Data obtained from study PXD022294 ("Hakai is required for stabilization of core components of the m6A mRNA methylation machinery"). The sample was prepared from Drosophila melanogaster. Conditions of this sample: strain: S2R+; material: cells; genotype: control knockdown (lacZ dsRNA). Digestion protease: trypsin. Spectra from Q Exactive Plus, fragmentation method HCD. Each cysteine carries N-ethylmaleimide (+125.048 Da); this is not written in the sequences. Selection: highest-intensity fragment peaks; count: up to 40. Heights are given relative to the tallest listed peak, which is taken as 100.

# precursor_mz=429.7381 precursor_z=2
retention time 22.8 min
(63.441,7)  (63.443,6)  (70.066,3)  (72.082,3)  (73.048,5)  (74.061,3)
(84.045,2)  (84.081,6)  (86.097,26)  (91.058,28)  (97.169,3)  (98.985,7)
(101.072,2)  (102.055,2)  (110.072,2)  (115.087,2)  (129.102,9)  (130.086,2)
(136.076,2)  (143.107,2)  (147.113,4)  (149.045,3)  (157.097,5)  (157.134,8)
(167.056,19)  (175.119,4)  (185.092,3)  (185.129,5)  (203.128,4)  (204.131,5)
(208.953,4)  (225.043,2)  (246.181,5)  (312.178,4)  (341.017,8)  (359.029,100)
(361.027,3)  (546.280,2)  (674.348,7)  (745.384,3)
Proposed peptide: LANQADVK
Match probability: 98%
PTMs: none
Formula: C36H63N11O13
Explained intensity: 26%
Cleavages seen: 4 of 7
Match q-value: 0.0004
Observed mass: 857.462 Da
Order not shown by the fragments: N3-D6
Peak assignments:
| m/z | ion |
|---|---|
| 147.113 | y1 +K |
| 246.181 | y2 +V |
| 674.348 | y6 |
| 745.384 | y7 +A |
| 185.129 | b2 +LA |
| 129.102 | y1-H2O |
| 130.086 | y1-NH3 |
| 157.134 | a2 |
| 72.082 | immonium V |
| 84.045 | immonium Q-NH3 |
| 84.081 | immonium K-NH3 |
| 86.097 | immonium L/I |
| 101.072 | immonium Q |